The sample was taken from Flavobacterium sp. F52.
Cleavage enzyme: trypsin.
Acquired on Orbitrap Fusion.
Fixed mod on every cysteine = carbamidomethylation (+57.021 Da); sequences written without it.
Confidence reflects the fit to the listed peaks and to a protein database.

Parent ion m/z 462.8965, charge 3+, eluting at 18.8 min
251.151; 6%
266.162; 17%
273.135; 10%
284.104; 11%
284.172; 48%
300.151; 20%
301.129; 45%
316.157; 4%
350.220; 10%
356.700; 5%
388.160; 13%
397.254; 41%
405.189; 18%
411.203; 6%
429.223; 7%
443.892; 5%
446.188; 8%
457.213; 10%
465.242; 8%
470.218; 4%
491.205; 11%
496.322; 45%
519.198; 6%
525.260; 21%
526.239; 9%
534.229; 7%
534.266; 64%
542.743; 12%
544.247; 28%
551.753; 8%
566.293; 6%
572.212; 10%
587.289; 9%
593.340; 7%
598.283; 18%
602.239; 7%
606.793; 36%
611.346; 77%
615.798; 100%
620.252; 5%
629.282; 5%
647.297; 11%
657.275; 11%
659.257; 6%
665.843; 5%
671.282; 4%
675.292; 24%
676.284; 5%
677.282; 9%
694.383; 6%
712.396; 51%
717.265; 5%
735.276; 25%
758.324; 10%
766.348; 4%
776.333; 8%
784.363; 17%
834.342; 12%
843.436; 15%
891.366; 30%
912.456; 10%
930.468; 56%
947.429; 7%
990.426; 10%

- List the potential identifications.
  GVYHSMTDVIHK (confidence 99%)

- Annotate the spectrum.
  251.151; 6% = IH internal
266.162; 17% = y2-H2O
273.135; 10% = YH-CO internal
284.104; 11% = n/a
284.172; 48% = y2
300.151; 20% = n/a
301.129; 45% = YH internal
316.157; 4% = n/a
350.220; 10% = n/a
356.700; 5% = y6 2+
388.160; 13% = YHS internal
397.254; 41% = y3
405.189; 18% = n/a
411.203; 6% = n/a
429.223; 7% = a4
443.892; 5% = y11 3+
446.188; 8% = b8 2+
457.213; 10% = b4
465.242; 8% = DVIH internal
470.218; 4% = n/a
491.205; 11% = n/a
496.322; 45% = y4
519.198; 6% = YHSM internal
525.260; 21% = y9-H2O 2+
526.239; 9% = b5-H2O
534.229; 7% = n/a
534.266; 64% = y9 2+
542.743; 12% = n/a
544.247; 28% = b5
551.753; 8% = n/a
566.293; 6% = n/a
572.212; 10% = n/a
587.289; 9% = n/a
593.340; 7% = y5-H2O
598.283; 18% = n/a
602.239; 7% = n/a
606.793; 36% = y10-H2O 2+
611.346; 77% = y5
615.798; 100% = y10 2+
620.252; 5% = n/a
629.282; 5% = n/a
647.297; 11% = a6
657.275; 11% = b6-H2O
659.257; 6% = n/a
665.843; 5% = n/a
671.282; 4% = n/a
675.292; 24% = b6
676.284; 5% = n/a
677.282; 9% = n/a
694.383; 6% = y6-H2O
712.396; 51% = y6
717.265; 5% = n/a
735.276; 25% = n/a
758.324; 10% = b7-H2O
766.348; 4% = n/a
776.333; 8% = b7
784.363; 17% = n/a
834.342; 12% = n/a
843.436; 15% = y7
891.366; 30% = b8
912.456; 10% = y8-H2O
930.468; 56% = y8
947.429; 7% = n/a
990.426; 10% = b9